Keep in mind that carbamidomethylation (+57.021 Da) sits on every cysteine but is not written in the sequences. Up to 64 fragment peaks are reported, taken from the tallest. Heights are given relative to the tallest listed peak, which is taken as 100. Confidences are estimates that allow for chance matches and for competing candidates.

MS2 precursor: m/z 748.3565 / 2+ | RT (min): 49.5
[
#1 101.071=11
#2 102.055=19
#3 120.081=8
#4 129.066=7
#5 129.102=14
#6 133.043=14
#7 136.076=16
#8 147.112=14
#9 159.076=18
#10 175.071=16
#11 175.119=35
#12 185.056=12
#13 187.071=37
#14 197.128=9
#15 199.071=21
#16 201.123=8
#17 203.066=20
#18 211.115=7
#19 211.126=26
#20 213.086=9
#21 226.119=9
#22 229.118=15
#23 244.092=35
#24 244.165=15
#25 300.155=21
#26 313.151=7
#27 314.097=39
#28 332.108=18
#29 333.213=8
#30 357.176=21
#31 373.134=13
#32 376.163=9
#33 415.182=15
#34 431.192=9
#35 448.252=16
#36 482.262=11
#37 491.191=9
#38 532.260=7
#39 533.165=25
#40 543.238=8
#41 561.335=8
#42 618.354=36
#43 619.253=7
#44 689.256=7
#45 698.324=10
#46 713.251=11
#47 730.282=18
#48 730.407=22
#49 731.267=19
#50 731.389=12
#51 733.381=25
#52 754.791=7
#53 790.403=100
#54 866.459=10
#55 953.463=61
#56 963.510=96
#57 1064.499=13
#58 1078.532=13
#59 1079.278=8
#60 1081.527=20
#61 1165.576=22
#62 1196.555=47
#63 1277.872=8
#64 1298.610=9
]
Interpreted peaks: immonium Q (101.071), immonium Y (136.076), a2 (159.076), y1 (175.119), b2 (187.071), b3 (300.155), int(LDQ) (357.176), b4 (415.182), y4 (448.252), y10-18^2+ (532.260), b5 (543.238), y5 (561.335), y6 (618.354), y7 (733.381), y8 (790.403), y9 (953.463), y10-17 (1064.499), y10 (1081.527), y11 (1196.555)
Candidate peptides:
* DALDQYGN[Deamidated]GLSSVR | secure
Theoretical neutral mass: 1494.6951 Da | Explained intensity: 42% | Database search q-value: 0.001 | From protein: 2-amino-3-ketobutyrate coenzyme A ligase, mitochondrial (LOC116306389, A0A6P8J2K4) | Precursor neutral mass: 1494.698 Da | Stretches of unproven order: D1-A2, S11-V13

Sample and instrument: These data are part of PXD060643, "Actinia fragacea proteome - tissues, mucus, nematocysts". Organism: Actinia fragacea. Sample details: material: nematocysts; extract: SDT buffer protein extract, trypsin digest. Peptides were generated by digestion with trypsin. MS instrument: Q Exactive HF.